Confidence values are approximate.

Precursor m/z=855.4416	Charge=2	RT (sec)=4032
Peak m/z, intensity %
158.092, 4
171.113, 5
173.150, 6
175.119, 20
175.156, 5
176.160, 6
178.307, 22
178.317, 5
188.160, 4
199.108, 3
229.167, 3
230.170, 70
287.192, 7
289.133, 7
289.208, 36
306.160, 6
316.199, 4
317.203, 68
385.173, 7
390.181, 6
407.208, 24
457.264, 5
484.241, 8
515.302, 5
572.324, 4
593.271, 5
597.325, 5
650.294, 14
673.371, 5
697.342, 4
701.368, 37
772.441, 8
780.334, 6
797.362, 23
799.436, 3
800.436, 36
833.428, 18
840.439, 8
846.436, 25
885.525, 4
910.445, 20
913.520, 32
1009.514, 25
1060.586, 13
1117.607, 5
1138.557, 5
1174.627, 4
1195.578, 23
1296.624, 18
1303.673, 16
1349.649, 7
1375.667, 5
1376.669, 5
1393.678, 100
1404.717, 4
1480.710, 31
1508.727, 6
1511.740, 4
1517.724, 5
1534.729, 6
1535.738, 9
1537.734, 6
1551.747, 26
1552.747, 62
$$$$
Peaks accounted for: 175.119: y1 | 306.160: y2 | 407.208: y3 | 593.271: y5 | 650.294: y6 | 797.362: y7 | 910.445: y8 | 1009.514: y9 | 1138.557: y10 | 1195.578: y11 | 1296.624: y12 | 1393.678: y13 | 697.342: y13++ | 317.203: b1 | 515.302: b3 | 572.324: b4 | 701.368: b5 | 800.436: b6 | 913.520: b7 | 1060.586: b8 | 1117.607: b9 | 1174.627: b10 | 1303.673: b11 | 1404.717: b12 | 158.092: y1-NH3 | 289.133: y2-NH3 | 390.181: y3-NH3 | 780.334: y7-NH3 | 1375.667: y13-H2O | 289.208: a1 | 673.371: a5 | 772.441: a6 | 885.525: a7 | 846.436: precursor-H2O++ | 171.113: int(PT-CO) | 199.108: int(PT) | 385.173: int(PTGE) | 484.241: int(PTGEV) | 597.325: int(PTGEVI) | 230.170: cleaved tag | 1376.669: y13-H2O 13C
Top candidate: (tmt)-SPTGEVIFGGETMR (confident)
PTMs: a TMT 6/10/11-plex tag on the N-terminus | Theoretical neutral mass: 1708.8657 Da | Mass error: +1.7 ppm | Share of listed intensity explained: 74% | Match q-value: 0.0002 | Organism: Arabidopsis thaliana

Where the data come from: The sample was sourced from Arabidopsis thaliana. Experimental condition: strain: Col-4; material: seedlings; genotype: wild type; medium: half-strength Murashige and Skoog, 1% sucrose, agar; fraction: 5. Protease: trypsin. Peptides were fragmented with HCD and the spectra were recorded on Orbitrap Fusion Lumos.